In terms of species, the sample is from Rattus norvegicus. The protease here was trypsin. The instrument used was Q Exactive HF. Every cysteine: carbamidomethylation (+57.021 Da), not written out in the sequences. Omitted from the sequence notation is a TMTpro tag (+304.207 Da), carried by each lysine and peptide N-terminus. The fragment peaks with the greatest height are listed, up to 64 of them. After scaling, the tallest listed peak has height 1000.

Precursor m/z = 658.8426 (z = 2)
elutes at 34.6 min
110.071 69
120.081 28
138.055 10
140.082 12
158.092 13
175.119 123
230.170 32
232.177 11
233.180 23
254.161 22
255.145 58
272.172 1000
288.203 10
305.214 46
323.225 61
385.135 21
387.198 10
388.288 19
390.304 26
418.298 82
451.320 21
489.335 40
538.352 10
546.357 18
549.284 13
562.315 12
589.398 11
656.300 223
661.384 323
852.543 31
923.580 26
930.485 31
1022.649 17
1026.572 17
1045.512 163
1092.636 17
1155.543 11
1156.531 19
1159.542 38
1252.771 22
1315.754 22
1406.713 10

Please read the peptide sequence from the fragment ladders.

The precursor appears at m/z 658.8426 with charge 2+; its neutral mass is 1315.671 Da.

The y series is read from the C-terminus and starts from water plus a proton (19.018):
y1 175.119: +156.101 = R
y2 272.172: +97.053 = P
y3 387.198: +115.026 = D
y ion 656.300: +269.102 = a gap, not read here
Remaining mass between the last y ion and MH+: 660.38 = a gap, not read here

b series read N-terminus first; origin at a proton (1.007):
b1 418.298: +417.291 = L/I with the terminal +304.21
b2 489.335: +71.037 = A
b3 546.357: +57.022 = G
b4 661.384: +115.027 = D
b ion 930.485: +269.101 = a gap, not read here
b ion 1045.512: +115.027 = D
MH+ less water exceeds the last b ion by 253.16, corresponding to a gap that fits P + R (order open)

Putting the steps together: LAGD<gap 269.101>DPR. This is not a full sequence. Any L could be I.

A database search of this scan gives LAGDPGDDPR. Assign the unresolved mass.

269.101 Da is PGD, whose residues add up to 269.101.
Total: 1315.669 Da calculated, 1315.671 Da from the precursor.

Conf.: very strong
Fragment annotation:
175.119  y1 +R
272.172  y2 +P
387.198  y3 +D
656.300  y6 +PGD
418.298  b1 +L
489.335  b2 +A
546.357  b3 +G
661.384  b4 +D
930.485  b7 +PGD
1045.512  b8 +D
158.092  y1-NH3
254.161  y2-H2O
255.145  y2-NH3
390.304  a1
385.135  internal-DPGD
305.214  tag ion